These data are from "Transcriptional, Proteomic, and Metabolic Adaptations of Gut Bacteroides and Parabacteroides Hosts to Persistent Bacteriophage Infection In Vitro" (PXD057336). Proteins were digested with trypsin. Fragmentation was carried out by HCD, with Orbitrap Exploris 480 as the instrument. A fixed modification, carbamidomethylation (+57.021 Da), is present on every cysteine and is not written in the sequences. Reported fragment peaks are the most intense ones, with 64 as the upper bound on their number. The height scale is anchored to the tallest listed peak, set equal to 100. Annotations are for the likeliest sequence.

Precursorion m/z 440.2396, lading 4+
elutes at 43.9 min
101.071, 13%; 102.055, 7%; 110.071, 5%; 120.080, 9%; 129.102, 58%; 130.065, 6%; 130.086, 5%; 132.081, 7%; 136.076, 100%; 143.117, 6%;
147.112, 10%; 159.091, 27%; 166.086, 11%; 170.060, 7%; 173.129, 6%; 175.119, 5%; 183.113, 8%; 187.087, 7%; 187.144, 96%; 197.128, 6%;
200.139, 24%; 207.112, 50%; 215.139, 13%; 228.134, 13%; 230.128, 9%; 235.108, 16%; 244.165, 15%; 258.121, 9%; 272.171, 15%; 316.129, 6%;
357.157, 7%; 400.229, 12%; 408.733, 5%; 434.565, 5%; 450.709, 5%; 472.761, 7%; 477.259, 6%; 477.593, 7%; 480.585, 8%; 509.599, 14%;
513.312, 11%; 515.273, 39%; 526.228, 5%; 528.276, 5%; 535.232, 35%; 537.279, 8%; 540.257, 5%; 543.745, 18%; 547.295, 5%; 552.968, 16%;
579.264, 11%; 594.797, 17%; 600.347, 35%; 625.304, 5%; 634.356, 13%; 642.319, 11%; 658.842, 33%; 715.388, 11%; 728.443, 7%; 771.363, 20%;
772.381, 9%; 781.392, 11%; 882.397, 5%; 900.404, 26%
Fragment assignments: y1 at 175.119, y2 at 272.171, y3 at 400.229, y4 at 513.312, y5 at 600.347, y6 at 728.443, y8^2 at 472.761, y9^2 at 537.279, y10^2 at 594.797, y11^2 at 658.842, y12^2 at 715.388, y12^3 at 477.259, y13^3 at 515.273, y14^3 at 552.968, b2 at 215.139, y9-H2O^2 at 528.276, b2-H2O at 197.128, a2 at 187.144, imm. Q at 101.071, imm. E at 102.055, y12^3+i at 477.593
First choice: TLNLKDESEKSIQPR - firm
Monoisotopic mass: 1756.9319 Da
Matched intensity: 37%
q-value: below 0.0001
Neutral mass: 1756.929 Da
Stretches of unproven order: S8-E9